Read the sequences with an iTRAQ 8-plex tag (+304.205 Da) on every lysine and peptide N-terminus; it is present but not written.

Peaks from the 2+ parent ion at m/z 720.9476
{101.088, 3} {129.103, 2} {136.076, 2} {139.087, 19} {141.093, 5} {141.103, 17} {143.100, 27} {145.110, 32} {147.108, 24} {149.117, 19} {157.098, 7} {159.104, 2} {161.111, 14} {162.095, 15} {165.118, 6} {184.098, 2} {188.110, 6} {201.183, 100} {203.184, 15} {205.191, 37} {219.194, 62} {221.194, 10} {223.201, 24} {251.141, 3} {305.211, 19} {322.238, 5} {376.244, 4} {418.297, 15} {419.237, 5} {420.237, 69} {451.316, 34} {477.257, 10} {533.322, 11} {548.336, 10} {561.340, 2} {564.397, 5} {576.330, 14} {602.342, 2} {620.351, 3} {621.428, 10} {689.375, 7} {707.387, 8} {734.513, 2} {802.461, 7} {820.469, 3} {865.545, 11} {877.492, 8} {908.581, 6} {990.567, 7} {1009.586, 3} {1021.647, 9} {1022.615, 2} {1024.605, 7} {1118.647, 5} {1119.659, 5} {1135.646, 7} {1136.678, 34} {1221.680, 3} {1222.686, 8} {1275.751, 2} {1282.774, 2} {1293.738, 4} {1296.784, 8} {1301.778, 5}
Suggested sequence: DISSIGLK
Confidence in the match: 99%
Competing matches: -
Modified residues: only the fixed ones
Molecular formula: C50[13C]14H113N15[15N]2O19
Share of listed intensity explained: 25%
Protein match: Cullin-associated and neddylation-dissociated 1 (A0A3Q1G3V7)
Order taken from the database: none
Matched peaks:
  420.237 b1+
  451.316 y1+
  305.211 whole tag
  533.322 b2+
  621.428 y3+
  1021.647 y7+
  877.492 b6+
  707.387 b4+
  990.567 b7+
  689.375 b4-H2O+
  802.461 b5-H2O+
  908.581 y6+
  564.397 y2+
  620.351 b3+
  820.469 b5+
  602.342 b3-H2O+
  734.513 y4+

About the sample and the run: In terms of species, the sample is from Acanthochromis polyacanthus. Digestion: trypsin. Instrument of acquisition: Q Exactive HF.